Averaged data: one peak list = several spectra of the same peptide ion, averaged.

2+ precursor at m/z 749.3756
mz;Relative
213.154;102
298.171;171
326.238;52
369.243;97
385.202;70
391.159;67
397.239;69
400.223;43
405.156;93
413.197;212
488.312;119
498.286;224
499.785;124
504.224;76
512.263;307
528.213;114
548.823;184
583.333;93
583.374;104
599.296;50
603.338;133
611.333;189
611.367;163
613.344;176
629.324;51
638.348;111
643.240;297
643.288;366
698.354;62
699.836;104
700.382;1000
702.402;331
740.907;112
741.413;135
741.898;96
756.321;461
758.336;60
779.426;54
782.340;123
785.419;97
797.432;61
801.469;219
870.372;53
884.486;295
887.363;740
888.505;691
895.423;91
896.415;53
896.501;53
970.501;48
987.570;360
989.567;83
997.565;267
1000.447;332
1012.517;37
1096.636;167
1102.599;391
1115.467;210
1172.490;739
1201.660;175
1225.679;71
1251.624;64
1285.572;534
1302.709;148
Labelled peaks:
| m/z | ion |
|---|---|
| 213.154 | b2 |
| 326.238 | b3 |
| 391.159 | y4 |
| 498.286 | b5 |
| 528.213 | y5 |
| 583.374 | a6 |
| 611.367 | b6 |
| 643.240 | y6 |
| 643.288 | y12++ |
| 699.836 | y13++ |
| 756.321 | y7 |
| 887.363 | y8 |
| 970.501 | b9 |
| 1000.447 | y9 |
| 1115.467 | y10 |
| 1172.490 | y11 |
| 1251.624 | b12 |
| 1285.572 | y12 |
Peptide matches:
- VIIGDIMIDHSGPM: firm
Formula: C65H108N16O20S2; Theoretical neutral mass: 1496.7367 Da

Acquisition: The biological source of the sample is Zea mays. Method used for fragmentation: CID.